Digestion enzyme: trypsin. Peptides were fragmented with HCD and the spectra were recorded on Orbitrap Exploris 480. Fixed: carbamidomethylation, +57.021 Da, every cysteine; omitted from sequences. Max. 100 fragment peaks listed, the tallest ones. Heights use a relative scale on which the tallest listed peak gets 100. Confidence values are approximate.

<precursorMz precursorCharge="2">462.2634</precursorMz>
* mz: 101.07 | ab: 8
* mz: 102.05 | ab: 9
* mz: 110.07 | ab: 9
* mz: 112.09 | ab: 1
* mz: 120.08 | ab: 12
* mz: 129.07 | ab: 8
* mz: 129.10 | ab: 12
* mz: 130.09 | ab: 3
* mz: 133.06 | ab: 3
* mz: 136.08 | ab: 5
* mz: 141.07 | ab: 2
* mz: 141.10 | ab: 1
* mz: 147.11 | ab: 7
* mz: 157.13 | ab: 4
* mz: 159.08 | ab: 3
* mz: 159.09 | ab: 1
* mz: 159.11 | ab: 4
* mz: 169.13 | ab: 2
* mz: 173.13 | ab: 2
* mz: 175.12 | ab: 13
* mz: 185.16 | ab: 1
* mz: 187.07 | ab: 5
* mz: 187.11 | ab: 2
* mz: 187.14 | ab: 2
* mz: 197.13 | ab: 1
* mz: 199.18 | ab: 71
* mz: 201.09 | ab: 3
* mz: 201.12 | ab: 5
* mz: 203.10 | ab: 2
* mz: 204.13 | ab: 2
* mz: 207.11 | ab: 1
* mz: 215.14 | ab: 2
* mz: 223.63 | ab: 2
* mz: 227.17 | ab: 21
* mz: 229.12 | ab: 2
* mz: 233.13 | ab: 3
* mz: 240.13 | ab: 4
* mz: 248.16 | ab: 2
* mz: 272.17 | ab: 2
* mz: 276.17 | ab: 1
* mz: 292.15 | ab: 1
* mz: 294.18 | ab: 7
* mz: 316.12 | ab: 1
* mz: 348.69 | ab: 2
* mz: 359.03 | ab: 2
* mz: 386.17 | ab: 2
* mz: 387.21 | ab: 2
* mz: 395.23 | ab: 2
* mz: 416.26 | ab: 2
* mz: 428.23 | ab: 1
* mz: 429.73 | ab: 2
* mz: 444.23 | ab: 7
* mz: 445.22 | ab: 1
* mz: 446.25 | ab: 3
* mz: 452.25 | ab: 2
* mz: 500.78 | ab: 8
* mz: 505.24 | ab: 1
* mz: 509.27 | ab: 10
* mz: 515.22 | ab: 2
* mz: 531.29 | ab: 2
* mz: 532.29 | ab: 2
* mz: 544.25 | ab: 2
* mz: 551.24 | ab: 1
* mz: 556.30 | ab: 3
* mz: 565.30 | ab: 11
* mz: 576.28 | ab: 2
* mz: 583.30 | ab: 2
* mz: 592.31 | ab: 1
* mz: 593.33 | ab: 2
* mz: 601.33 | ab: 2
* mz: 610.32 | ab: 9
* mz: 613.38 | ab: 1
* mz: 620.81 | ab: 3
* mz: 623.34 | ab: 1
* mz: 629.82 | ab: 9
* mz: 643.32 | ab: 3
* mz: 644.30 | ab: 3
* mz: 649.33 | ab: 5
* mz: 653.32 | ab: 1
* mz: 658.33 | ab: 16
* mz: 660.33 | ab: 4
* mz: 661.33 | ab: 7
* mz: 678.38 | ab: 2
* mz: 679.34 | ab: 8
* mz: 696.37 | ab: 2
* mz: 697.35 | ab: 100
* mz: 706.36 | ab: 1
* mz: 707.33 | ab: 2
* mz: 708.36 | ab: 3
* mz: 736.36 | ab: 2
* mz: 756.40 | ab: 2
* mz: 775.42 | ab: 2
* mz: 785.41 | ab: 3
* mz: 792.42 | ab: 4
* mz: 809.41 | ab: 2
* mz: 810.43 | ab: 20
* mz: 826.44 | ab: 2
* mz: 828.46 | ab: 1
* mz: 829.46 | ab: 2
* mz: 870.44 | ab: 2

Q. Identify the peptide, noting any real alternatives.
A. LLSTGGTFK 99%

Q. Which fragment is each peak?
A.
* 120.08 = F immonium
* 129.10 = y1-H2O
* 130.09 = y1-NH3
* 141.07 = int TG-H2O
* 147.11 = y1
* 159.08 = int TG
* 173.13 = int LS-CO
* 199.18 = a2
* 201.12 = int LS
* 227.17 = b2
* 276.17 = y2-H2O
* 294.18 = y2
* 395.23 = y3
* 452.25 = y4
* 509.27 = y5
* 592.31 = y6-H2O
* 610.32 = y6
* 679.34 = y7-H2O
* 697.35 = y7
* 792.42 = y8-H2O
* 810.43 = y8